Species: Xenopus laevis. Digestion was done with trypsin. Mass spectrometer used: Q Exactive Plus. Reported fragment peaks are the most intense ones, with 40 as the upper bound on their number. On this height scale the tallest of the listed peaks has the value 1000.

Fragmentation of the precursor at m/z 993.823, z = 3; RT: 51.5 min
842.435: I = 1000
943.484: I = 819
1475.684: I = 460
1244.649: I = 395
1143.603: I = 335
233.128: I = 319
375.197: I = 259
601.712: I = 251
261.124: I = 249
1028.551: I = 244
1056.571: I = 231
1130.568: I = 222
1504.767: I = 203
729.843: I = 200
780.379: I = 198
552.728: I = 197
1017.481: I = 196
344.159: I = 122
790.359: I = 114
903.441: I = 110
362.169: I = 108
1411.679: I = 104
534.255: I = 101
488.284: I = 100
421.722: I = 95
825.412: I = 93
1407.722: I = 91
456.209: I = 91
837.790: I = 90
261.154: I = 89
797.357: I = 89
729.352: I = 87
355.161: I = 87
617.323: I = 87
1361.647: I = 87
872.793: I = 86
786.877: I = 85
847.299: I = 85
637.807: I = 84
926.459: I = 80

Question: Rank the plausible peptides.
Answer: {"IM[Oxidation]QTYHINISGSNPYTSITPQEINNK": "very high"}

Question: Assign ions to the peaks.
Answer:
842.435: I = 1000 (y7)
943.484: I = 819 (y8)
1475.684: I = 460 (b13)
1244.649: I = 395 (y11)
1143.603: I = 335 (y10)
233.128: I = 319 (a2)
375.197: I = 259 (y3)
601.712: I = 251 (none)
261.124: I = 249 (b2)
1028.551: I = 244 (none)
1056.571: I = 231 (y9)
1130.568: I = 222 (b9)
1504.767: I = 203 (y13)
729.843: I = 200 (b13-NH3²⁺)
780.379: I = 198 (none)
552.728: I = 197 (none)
1017.481: I = 196 (b8)
344.159: I = 122 (PYT-H2O internal)
790.359: I = 114 (b6)
903.441: I = 110 (b7)
362.169: I = 108 (PYT internal)
1411.679: I = 104 (none)
534.255: I = 101 (none)
488.284: I = 100 (y4)
421.722: I = 95 (y7²⁺)
825.412: I = 93 (y7-NH3)
1407.722: I = 91 (y12)
456.209: I = 91 (TPQE internal)
837.790: I = 90 (none)
261.154: I = 89 (y2)
797.357: I = 89 (none)
729.352: I = 87 (b13-H2O²⁺)
355.161: I = 87 (PQE internal)
617.323: I = 87 (y5)
1361.647: I = 87 (b12)
872.793: I = 86 (none)
786.877: I = 85 (b14²⁺)
847.299: I = 85 (none)
637.807: I = 84 (b11²⁺)
926.459: I = 80 (y8-NH3)

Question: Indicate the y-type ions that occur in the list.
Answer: y2, y3, y4, y5, y7, y8, y9, y10, y11, y12 and y13.

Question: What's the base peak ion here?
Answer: m/z 842.435 = y7; the last 7 residues (PQEINNK), charge 1+.